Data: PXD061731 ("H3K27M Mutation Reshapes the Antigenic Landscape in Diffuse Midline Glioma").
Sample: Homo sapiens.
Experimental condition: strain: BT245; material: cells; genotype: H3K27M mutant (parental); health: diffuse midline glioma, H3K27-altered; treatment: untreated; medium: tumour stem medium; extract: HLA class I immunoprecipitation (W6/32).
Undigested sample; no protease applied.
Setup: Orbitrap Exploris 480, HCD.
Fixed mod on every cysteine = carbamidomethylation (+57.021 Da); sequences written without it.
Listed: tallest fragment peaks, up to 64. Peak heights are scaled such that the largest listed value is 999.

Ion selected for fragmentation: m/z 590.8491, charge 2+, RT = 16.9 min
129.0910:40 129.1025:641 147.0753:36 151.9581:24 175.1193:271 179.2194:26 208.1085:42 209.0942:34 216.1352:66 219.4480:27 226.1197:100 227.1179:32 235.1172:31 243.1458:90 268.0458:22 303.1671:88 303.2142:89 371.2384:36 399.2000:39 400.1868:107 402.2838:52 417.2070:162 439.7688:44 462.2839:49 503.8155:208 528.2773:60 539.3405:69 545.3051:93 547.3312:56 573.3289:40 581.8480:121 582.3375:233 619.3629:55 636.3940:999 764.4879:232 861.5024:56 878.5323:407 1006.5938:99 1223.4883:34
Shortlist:
1. SSKNKPHVKR (secure)
Formula: C50H89N19O14; Monoisotopic mass: 1179.6836 Da; Precursor error: +0.0 ppm; Cleavages seen: 9 of 9; Protein match: Transcription factor SOX-9 (SOX9, P48436); Residues: 98-107; Protein's organism: Homo sapiens
Fragment matches:
175.1193 → y1
303.2142 → y2
402.2838 → y3
539.3405 → y4
636.3940 → y5
764.4879 → y6
878.5323 → y7
439.7688 → y7++
503.8155 → y8++
547.3312 → y9++
303.1671 → b3
417.2070 → b4
545.3051 → b5
619.3629 → y5-NH3
861.5024 → y7-NH3
399.2000 → b4-H2O
400.1868 → b4-NH3
528.2773 → b5-NH3
147.0753 → a2
581.8480 → precursor-H2O++
582.3375 → precursor-NH3++
216.1352 → int(SK)
235.1172 → int(PH)
243.1458 → int(KN)
371.2384 → int(KNK)
462.2839 → int(KPHV)